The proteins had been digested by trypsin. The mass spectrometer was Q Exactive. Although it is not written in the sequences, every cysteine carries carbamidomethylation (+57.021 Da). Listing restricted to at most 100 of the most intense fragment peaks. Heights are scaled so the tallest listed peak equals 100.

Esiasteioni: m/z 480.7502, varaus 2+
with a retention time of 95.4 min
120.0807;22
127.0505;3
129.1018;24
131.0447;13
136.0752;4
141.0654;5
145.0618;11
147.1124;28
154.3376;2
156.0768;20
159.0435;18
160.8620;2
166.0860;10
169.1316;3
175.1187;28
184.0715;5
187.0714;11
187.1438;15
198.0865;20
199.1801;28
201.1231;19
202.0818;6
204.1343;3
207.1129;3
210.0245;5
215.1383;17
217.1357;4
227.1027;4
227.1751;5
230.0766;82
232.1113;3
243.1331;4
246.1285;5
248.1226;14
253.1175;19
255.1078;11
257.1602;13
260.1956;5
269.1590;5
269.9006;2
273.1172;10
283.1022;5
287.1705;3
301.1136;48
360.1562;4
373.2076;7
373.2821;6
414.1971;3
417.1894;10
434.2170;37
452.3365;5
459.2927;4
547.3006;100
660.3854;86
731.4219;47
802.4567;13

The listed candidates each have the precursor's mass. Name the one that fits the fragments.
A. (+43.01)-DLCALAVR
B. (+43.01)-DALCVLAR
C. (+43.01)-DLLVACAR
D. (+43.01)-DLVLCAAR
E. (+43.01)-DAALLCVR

Choice E ((+43.01)-DAALLCVR).

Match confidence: good
Peak annotations: 175.1187 [y1], 434.2170 [y3], 547.3006 [y4], 660.3854 [y5], 731.4219 [y6], 802.4567 [y7], 230.0766 [b2], 301.1136 [b3], 414.1971 [b4], 257.1602 [y2-NH3], 417.1894 [y3-NH3], 283.1022 [b3-H2O], 131.0447 [a1], 202.0818 [a2], 273.1172 [a3], 199.1801 [int LL-CO], 227.1751 [int LL]